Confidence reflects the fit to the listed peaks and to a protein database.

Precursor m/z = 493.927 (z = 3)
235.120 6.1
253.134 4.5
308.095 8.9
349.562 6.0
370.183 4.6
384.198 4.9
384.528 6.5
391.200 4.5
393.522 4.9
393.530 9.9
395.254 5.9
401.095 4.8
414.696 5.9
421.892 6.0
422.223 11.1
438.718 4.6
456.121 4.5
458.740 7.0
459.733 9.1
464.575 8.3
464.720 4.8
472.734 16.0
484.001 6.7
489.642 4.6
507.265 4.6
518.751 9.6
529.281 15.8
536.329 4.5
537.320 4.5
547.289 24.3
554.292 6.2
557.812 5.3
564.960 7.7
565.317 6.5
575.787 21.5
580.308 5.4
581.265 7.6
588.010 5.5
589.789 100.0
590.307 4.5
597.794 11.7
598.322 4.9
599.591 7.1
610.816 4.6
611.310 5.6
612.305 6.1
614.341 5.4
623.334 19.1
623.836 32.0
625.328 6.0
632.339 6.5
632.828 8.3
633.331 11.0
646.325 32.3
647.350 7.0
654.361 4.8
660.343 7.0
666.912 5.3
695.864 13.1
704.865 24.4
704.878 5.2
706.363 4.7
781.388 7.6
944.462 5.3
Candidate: AYMRMKYPHLVA
Conf.: 0.99
Next best: none
Modified residues: none; Molecular formula: C68H106N18O15S2; Calculated mass: 1478.7526 Da; Bonds covered: 8 of 11; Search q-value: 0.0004; Measured neutral mass: 1478.759 Da
Ion assignments:
  391.200 b6 2+
  472.734 b7 2+
  536.329 y5
  547.289 int MRMK
  557.812 y9 2+
  581.265 b9-NH3 2+
  589.789 b9 2+
  623.334 y10 2+
  646.325 b10 2+
  695.864 b11 2+
  704.865 y11 2+
  781.388 b6
  944.462 b7

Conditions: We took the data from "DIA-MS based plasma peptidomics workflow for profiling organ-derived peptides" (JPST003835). Source species: Mus musculus. Conditions of this sample: material: liver; extract: endogenous peptide extract. Digestion: none; peptides measured without protease treatment. Spectra were acquired on timsTOF HT.